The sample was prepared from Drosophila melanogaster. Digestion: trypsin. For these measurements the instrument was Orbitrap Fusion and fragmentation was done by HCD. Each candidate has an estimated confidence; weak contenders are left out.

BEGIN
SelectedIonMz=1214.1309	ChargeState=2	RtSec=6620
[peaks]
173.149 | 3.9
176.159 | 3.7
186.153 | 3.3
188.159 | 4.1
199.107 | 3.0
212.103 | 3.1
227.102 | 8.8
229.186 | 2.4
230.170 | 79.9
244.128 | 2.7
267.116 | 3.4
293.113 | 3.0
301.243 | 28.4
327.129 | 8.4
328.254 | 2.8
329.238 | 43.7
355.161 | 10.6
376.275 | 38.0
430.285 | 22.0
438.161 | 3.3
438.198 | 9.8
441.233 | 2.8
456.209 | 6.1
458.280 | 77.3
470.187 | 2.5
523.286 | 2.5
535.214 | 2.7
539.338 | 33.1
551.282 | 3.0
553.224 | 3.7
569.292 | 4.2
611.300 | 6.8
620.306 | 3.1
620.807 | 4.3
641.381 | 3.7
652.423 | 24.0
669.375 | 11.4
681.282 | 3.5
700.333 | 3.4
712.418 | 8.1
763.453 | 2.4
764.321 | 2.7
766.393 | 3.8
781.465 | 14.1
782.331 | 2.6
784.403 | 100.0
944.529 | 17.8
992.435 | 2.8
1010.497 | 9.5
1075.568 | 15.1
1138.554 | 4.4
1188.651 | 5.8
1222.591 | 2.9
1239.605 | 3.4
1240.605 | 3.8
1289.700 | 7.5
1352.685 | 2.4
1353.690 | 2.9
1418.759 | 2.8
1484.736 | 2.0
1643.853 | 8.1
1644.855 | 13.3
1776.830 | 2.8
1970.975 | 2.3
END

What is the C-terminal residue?
K, that is, lysine.

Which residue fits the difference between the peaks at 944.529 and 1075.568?
The spacing comes out at 131.039. That corresponds to methionine (M), residue mass 131.040.

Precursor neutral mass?
2426.247 Da, the result of (m/z minus 1.00728) times 2.

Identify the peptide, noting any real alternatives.
(tmt)-VEPNDPEQTIMYELYK(tmt)
Confidence: 99%

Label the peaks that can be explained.
376.28 (y1); 539.34 (y2); 652.42 (y3); 781.47 (y4); 944.53 (y5); 1075.57 (y6); 1188.65 (y7); 1289.70 (y8); 1643.85 (y11); 329.24 (b1); 458.28 (b2); 669.38 (b4); 784.40 (b5); 1010.50 (b7); 1138.55 (b8); 1239.61 (b9); 1352.69 (b10); 763.45 (y4-H2O); 766.39 (b5-H2O); 301.24 (a1); 430.29 (a2); 641.38 (a4); 199.11 (int. EP-CO); 212.10 (int. PN); 227.10 (int. EP); 293.11 (int. YE); 327.13 (int. PND); 355.16 (int. PEQ); 456.21 (int. PEQT); 470.19 (int. DPEQ); 553.22 (int. PNDPE); 569.29 (int. PEQTI); 681.28 (int. PNDPEQ); 700.33 (int. PEQTIM); 230.17 (intact tag); 1240.61 (b9 isotope); 1353.69 (b10 isotope); 1644.86 (y11 isotope)

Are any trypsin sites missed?
Count: 0.